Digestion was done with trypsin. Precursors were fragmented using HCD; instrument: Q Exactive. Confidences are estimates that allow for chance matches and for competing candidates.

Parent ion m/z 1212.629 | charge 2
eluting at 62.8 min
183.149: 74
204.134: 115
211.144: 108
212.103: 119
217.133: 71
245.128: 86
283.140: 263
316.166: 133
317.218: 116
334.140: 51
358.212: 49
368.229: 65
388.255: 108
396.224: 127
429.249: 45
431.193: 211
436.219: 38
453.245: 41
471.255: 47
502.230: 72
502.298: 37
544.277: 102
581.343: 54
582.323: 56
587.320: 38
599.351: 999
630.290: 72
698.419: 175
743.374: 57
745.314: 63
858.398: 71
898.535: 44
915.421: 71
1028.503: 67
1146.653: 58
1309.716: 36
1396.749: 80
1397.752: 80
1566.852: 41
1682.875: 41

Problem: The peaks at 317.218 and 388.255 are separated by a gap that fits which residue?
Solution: The observed gap, 71.037, agrees with the residue mass of alanine (A), 71.037.

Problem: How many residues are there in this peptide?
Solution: A total of 23 residues.

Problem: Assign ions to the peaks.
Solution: 204.13 -> y2, 317.22 -> y3, 388.26 -> y4, 502.30 -> y5, 599.35 -> y6, 698.42 -> y7, 898.54 -> y9, 1146.65 -> y11, 1309.72 -> y12, 1396.75 -> y13, 1566.85 -> y15, 211.14 -> b2, 358.21 -> b3, 429.25 -> b4, 544.28 -> b5, 743.37 -> b7, 858.40 -> b8, 915.42 -> b9, 1028.50 -> b10, 582.32 -> y6-NH3, 183.15 -> a2, 212.10 -> internal PN, 217.13 -> internal PF-CO, 245.13 -> internal PF, 283.14 -> internal PNA, 316.17 -> internal PFA, 334.14 -> internal FAD, 396.22 -> internal PNAL, 431.19 -> internal PFAD, 453.25 -> internal PNALG, 502.23 -> internal PFADA, 630.29 -> internal PFADAQ, 1397.75 -> y13 M+1

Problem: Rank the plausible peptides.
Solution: LPFADAQDGISYTFSIVPNALGK, almost certain

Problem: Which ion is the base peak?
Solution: Ion: y6. m/z: 599.351. Corresponds to the last 6 residues (PNALGK), charge 1+.